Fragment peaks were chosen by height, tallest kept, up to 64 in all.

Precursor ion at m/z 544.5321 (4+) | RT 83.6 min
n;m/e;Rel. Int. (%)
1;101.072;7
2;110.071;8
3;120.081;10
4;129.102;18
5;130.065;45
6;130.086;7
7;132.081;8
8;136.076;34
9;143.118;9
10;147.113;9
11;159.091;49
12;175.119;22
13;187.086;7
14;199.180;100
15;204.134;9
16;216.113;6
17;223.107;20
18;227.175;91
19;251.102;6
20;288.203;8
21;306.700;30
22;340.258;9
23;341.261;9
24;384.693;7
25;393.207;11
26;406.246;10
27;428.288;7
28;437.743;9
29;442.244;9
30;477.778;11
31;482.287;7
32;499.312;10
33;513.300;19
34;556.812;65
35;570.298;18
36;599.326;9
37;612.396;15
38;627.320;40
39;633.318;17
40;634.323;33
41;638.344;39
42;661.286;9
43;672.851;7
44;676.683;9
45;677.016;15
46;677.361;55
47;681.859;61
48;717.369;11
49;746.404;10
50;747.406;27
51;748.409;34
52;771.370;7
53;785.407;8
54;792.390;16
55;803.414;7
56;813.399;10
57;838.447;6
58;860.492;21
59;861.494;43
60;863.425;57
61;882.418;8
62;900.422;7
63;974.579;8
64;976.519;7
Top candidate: DRVAQGWSYSAVQDIPARR, probability 99%
PTMs: none
Theoretical neutral mass: 2174.0981 Da
Precursor mass error: +0.5 ppm
Explained intensity: 38%
Source protein: Ryanodine receptor 1 (Ryr1, E9PZQ0)
Protein positions: 1000-1018
Organism: Mus musculus
Peak identities: 101.072 immonium Q | 136.076 immonium Y | 159.091 immonium W | 175.119 y1 | 306.700 y5²⁺ | 442.244 b4 | 477.778 y8²⁺ | 482.287 y4-NH3 | 499.312 y4 | 513.300 y9²⁺ | 556.812 y10²⁺ | 570.298 b5 | 599.326 a6 | 612.396 y5 | 627.320 b6 | 638.344 y11²⁺ | 672.851 y12-H2O²⁺ | 681.859 y12²⁺ | 785.407 a7 | 803.414 y14²⁺ | 813.399 b7 | 838.447 y7-NH3 | 882.418 b8-H2O

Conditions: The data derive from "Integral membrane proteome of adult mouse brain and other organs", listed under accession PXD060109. The specimen is from Mus musculus. Digest: trypsin.